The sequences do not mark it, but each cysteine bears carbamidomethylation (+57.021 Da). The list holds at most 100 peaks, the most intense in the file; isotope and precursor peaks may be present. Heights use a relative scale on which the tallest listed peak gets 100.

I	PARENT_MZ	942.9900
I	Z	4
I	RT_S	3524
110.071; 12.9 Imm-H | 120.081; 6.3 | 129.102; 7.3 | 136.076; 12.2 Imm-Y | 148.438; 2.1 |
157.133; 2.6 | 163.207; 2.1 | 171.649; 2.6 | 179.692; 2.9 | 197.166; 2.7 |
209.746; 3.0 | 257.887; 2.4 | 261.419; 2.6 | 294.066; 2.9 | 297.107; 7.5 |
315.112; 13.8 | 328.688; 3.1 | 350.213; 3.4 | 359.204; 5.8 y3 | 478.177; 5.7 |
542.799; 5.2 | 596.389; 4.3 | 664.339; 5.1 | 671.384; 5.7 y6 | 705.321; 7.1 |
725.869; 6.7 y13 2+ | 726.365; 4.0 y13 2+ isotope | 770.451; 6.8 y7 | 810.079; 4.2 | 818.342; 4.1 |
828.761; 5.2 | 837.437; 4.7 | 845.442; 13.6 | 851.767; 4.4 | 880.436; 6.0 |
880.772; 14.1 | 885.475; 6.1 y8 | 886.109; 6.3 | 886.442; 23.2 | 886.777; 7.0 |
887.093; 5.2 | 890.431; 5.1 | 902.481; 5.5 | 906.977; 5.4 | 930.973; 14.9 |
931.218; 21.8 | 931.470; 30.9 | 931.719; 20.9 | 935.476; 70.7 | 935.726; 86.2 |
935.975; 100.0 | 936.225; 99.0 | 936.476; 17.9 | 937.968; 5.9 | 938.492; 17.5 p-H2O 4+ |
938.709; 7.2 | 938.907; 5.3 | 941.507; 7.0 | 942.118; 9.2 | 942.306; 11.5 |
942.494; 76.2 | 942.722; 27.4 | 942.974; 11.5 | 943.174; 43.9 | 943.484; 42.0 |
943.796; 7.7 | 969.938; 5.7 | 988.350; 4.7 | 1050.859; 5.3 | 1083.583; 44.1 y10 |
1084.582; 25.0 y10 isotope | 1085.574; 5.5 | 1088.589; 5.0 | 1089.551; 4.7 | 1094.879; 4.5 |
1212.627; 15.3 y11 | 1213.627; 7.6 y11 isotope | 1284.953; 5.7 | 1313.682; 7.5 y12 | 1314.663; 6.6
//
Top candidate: MVNYIQMKLDLERETIELVHTEPTDVAQLPSR (90%)
Molecular formula: C164H270N44O53S2; Organism: Homo sapiens; Precursor neutral mass: 3767.931 Da; Residues whose order the peaks leave open: M1-V19, P23-T24, A27-L29, P30-R32

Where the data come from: The sample was obtained from Homo sapiens. The proteins had been digested by trypsin. The method of fragmentation was HCD.